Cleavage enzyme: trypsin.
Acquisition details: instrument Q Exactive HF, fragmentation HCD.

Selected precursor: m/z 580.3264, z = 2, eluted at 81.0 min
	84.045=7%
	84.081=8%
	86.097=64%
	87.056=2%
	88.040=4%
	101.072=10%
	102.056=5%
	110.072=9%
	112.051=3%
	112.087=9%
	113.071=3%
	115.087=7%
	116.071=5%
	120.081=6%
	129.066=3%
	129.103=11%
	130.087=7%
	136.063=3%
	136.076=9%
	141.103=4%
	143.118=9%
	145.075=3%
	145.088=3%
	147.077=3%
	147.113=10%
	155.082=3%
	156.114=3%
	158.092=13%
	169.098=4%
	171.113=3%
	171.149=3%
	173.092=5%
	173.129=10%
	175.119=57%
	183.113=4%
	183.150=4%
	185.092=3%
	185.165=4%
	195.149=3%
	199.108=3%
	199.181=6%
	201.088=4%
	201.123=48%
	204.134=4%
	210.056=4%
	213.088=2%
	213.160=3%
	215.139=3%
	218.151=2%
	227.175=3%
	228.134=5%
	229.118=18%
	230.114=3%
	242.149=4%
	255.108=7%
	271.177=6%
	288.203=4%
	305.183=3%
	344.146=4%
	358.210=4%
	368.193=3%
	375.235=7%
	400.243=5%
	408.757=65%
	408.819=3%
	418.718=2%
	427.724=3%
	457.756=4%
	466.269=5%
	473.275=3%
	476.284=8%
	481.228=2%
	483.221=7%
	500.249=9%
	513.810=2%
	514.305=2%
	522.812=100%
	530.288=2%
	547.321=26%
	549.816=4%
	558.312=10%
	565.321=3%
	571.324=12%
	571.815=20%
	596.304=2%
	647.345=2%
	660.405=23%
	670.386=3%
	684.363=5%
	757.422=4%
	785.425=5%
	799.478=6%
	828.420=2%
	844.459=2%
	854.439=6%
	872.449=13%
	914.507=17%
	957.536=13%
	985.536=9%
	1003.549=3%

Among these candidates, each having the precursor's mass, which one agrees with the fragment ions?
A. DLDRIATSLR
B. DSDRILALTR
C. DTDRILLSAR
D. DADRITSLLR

A fits best. Counting the matched b and y ions gives 15 for A, 3 for B, 5 for C and 5 for D.

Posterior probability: 99%
Peak annotations: 86.097 [L/I immonium], 88.040 [a1], 112.087 [R-NH3 immonium], 155.082 [int. AT-H2O], 158.092 [y1-NH3], 173.092 [int. AT], 175.119 [y1], 201.123 [a2], 229.118 [b2], 271.177 [y2-NH3], 288.203 [y2], 344.146 [b3], 358.210 [y3-NH3], 375.235 [y3], 400.243 [y7-NH3²⁺], 408.757 [y7²⁺], 427.724 [b8-H2O²⁺], 457.756 [y8-NH3²⁺], 466.269 [y8²⁺], 476.284 [y4], 483.221 [b4-NH3], 500.249 [b4], 513.810 [y9-H2O²⁺], 522.812 [y9²⁺], 547.321 [y5], 571.324 [precursor-H2O²⁺], 571.815 [precursor-NH3²⁺], 596.304 [b5-NH3], 660.405 [y6], 684.363 [b6], 799.478 [y7-NH3], 844.459 [a8], 854.439 [b8-H2O], 872.449 [b8], 914.507 [y8-NH3], 957.536 [a9], 985.536 [b9]